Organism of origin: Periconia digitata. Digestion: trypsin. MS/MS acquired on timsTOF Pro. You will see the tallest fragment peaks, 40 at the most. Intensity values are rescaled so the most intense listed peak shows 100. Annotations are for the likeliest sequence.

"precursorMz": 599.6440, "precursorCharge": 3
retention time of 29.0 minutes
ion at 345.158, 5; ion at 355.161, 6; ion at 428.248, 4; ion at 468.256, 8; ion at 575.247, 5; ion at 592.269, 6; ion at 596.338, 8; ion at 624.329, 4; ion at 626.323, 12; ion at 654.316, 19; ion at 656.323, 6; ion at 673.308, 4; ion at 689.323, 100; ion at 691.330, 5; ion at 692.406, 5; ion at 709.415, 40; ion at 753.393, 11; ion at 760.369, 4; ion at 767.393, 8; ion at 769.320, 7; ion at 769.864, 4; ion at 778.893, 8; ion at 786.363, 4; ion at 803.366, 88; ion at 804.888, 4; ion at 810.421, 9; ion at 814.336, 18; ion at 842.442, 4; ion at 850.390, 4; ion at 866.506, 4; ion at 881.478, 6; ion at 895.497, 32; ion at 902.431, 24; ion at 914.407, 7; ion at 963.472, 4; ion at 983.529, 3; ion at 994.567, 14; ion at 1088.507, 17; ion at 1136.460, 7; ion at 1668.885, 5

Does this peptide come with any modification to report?
Yes. Modification(s): carbamidomethylation on C12.

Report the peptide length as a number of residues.
Residue count: 15.

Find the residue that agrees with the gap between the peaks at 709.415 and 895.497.
The separation is 186.082, consistent with tryptophan (W) at residue mass 186.079.

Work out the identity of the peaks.
y6	689.32
y7	803.37
b6	709.42
b7	895.50
y8	902.43
internal PEQLW	654.32
y9	1088.51
b8	994.57
b5	596.34
y11-H2O^2	656.32
y5	592.27
internal PEQ	355.16
b6-NH3	692.41
y5-NH3	575.25
y13-NH3^2	769.86
b13-H2O^2	760.37

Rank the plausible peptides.
LKPEQLWVNPDC(cam)GLK [firm]

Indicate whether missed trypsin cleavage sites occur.
No site was missed.

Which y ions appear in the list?
y5, y6, y7, y8 and y9.